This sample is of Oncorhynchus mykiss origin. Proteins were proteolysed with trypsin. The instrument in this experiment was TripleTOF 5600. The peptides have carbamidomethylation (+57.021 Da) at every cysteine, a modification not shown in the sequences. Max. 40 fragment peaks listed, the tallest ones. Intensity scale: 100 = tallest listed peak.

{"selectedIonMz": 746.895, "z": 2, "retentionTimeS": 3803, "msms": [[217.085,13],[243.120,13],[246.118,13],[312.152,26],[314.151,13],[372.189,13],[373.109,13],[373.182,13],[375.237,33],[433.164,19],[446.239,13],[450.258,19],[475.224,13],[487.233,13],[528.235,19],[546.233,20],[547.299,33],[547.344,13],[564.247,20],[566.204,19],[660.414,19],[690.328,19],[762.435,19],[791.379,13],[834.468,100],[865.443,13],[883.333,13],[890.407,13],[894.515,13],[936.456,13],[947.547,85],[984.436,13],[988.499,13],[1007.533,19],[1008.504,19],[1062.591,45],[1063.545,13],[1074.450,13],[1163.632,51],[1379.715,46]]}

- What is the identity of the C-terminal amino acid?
  Arginine, symbol R.

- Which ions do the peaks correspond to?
  y8 = 834.468 | y9 = 947.547 | y11 = 1163.632 | y13 = 1379.715 | y10 = 1062.591 | y3 = 375.237 | b3-H2O = 312.152 | b5 = 546.233 | b5-H2O = 528.235 | y6 = 660.414 | int. SE = 217.085

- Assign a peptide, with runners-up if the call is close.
  ISETDLSSLTASIR
Estimated confidence: almost certain, 99%

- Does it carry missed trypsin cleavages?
  Count: 0.

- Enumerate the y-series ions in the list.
  y3, y6, y8, y9, y10, y11 and y13.

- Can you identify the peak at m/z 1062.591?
  The signal at m/z 1062.591 corresponds to y10, namely the last 10 residues (DLSSLTASIR), charge 1+.